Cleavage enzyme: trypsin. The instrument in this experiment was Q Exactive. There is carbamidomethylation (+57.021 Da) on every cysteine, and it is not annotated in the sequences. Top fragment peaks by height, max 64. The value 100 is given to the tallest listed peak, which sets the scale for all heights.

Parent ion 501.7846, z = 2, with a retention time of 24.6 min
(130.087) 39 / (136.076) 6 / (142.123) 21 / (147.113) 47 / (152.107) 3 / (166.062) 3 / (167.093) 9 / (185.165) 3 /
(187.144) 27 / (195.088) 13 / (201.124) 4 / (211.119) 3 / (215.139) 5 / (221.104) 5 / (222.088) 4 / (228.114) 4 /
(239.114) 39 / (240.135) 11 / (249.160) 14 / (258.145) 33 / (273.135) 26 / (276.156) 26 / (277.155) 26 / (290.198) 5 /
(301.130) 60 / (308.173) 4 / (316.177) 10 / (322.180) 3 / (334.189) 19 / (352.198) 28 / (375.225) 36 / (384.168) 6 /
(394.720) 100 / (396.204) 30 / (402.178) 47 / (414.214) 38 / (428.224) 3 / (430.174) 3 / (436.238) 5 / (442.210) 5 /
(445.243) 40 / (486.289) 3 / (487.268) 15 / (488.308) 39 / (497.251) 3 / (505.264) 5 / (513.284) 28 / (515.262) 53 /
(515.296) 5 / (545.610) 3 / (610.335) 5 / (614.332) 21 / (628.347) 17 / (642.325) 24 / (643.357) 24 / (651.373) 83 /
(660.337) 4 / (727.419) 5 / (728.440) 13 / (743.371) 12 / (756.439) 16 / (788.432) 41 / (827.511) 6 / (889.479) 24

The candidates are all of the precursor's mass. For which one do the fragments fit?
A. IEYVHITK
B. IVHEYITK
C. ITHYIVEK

C fits best. The b and y ion matches total 5 for A, 5 for B and 14 for C.

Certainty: 99%
What each peak is:
147.113: y(1) +K
276.156: y(2) +E
375.225: y(3) +V
488.308: y(4) +I
651.373: y(5) +Y
788.432: y(6) +H
394.720: y(6)++
889.479: y(7) +T
445.243: y(7)++
215.139: b(2) +IT
352.198: b(3) +H
515.262: b(4) +Y
628.347: b(5) +I
727.419: b(6) +V
130.087: y(1)-NH3
258.145: y(2)-H2O
436.238: y(7)-H2O++
334.189: b(3)-H2O
497.251: b(4)-H2O
610.335: b(5)-H2O
187.144: a(2)
487.268: a(4)
211.119: internal-TH-CO
221.104: internal-TH-H2O
239.114: internal-TH
249.160: internal-YI-CO
273.135: internal-HY-CO
277.155: internal-YI
301.130: internal-HY
384.168: internal-THY-H2O
402.178: internal-THY
414.214: internal-HYI
505.264: internal-YIVE
513.284: internal-HYIV
136.076: Y immonium